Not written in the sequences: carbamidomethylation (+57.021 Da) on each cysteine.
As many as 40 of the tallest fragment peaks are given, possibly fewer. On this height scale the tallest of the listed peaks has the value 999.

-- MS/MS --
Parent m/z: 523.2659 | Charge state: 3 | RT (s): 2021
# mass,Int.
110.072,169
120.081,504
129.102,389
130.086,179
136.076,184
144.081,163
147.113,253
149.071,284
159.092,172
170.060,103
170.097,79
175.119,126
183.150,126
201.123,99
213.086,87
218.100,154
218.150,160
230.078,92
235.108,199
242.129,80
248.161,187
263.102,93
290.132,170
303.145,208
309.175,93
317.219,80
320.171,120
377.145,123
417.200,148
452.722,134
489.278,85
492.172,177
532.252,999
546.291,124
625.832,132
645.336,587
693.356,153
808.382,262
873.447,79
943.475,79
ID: WMPPICLHDAVTK
Conf.: 90%
Other contenders: nothing close
Modified residues: only the fixed ones; Bond coverage: 4 of 12; Protein: Ubiquitin carboxyl-terminal hydrolase (EmuJ_000957900, A0A068YI49); Residues: 134-146; Species: Echinococcus multilocularis; Observed mass: 1566.776 Da
Fragment ions: 129.102 is y1-H2O, 147.113 is y1, 248.161 is y2, 130.086 is y1-NH3, 159.092 is immonium W, 290.132 is a2, 110.072 is immonium H, 625.832 is y11++, 201.123 is y4-NH3++, 943.475 is y8

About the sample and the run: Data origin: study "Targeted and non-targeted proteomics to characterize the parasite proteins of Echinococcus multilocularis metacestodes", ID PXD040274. The sample under study is from Echinococcus multilocularis. The sample: material: metacestode vesicle tissue; method: nanoLC C18, Q Exactive, data-dependent label-free. Digestion was done with trypsin. Fragment ions were generated by HCD.